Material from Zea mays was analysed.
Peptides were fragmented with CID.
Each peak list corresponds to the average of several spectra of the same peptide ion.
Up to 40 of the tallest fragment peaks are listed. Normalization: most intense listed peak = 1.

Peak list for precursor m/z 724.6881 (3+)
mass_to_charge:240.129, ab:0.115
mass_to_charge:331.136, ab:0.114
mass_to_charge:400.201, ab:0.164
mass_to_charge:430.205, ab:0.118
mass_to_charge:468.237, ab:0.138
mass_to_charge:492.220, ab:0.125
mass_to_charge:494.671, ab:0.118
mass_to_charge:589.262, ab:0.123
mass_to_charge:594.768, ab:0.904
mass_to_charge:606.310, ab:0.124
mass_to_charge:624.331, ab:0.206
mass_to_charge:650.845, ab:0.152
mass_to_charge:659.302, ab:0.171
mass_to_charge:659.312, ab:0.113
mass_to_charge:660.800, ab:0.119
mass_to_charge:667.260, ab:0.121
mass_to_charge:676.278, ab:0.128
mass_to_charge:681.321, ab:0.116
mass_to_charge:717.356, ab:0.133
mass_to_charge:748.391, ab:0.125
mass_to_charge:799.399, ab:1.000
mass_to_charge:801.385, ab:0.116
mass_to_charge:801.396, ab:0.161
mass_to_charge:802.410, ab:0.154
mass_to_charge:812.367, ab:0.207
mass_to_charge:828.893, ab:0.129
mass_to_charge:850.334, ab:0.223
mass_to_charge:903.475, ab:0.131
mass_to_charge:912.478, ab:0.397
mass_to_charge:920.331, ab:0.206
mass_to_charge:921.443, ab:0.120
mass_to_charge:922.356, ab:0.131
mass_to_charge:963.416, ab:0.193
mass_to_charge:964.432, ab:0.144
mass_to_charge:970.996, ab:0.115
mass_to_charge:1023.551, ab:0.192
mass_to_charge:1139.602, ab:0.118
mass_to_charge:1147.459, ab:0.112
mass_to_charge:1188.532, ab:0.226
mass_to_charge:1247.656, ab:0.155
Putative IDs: {"AC[Carbamidomethyl]VVMDDELNILPISSHMK": "confident"}
Modified residues: carbamidomethylation on C2
Formula: C92H154N24O30S3
Monoisotopic mass: 2171.0425 Da
Matched intensity: 35%
Bonds covered: 10 of 18
Explained peaks: 799.399 -> y7+, 912.478 -> y8+, 920.331 -> b8+, 400.201 -> y7++, 676.278 -> b6+, 589.262 -> y5+, 921.443 -> y16++, 1139.602 -> y10+, 430.205 -> b4+, 970.996 -> y17++, 331.136 -> b3+, 1147.459 -> b10+